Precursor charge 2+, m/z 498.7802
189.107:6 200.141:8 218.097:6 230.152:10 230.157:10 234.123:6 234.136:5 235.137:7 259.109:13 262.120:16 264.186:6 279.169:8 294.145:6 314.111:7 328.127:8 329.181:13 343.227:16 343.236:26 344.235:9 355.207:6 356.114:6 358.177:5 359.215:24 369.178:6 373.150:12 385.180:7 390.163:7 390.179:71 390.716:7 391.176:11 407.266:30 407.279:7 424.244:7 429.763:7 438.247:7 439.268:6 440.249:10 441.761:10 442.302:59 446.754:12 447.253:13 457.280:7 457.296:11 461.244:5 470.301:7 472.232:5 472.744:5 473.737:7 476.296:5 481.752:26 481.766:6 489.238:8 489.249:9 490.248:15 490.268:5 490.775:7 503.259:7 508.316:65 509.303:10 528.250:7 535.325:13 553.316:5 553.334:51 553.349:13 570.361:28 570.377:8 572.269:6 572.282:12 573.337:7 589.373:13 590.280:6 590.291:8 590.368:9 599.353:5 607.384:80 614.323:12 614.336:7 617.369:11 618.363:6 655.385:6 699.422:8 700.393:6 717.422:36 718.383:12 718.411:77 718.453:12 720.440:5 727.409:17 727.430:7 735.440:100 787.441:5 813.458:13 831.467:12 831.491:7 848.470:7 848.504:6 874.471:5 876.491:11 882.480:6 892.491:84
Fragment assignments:
m/z 279.169: y(2) +LF
m/z 407.266: y(3) +K
m/z 508.316: y(4) +T
m/z 607.384: y(5) +V
m/z 735.440: y(6) +Q
m/z 441.761: y(7) 2+ +F
m/z 262.120: b(2) +NF
m/z 390.179: b(3) +Q
m/z 489.249: b(4) +V
m/z 590.291: b(5) +T
m/z 718.383: b(6) +K
m/z 831.467: b(7) +L
m/z 589.373: y(5)-H2O
m/z 717.422: y(6)-H2O
m/z 718.411: y(6)-NH3
m/z 359.215: y(6)-H2O 2+
m/z 373.150: b(3)-NH3
m/z 572.282: b(5)-H2O
m/z 813.458: b(7)-H2O
m/z 234.123: a(2)
m/z 490.268: prec-NH3 2+
m/z 230.152: int. TK
m/z 329.181: int. QVT
m/z 343.236: int. TKL
m/z 442.302: int. VTKL
m/z 457.280: int. QVTK
Peptide: NFQVTKLF
Confidence: almost certain, 99%
Precursor mass error: +1.8 ppm; Bonds covered: 7 of 7; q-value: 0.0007

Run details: The sample originates from Mus musculus. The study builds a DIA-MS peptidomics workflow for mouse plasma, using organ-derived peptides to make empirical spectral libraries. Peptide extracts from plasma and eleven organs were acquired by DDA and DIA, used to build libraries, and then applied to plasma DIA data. Sample conditions: material: liver; extract: endogenous peptide extract. Enzyme field: none; sample not digested. The mass spectrometer was timsTOF HT.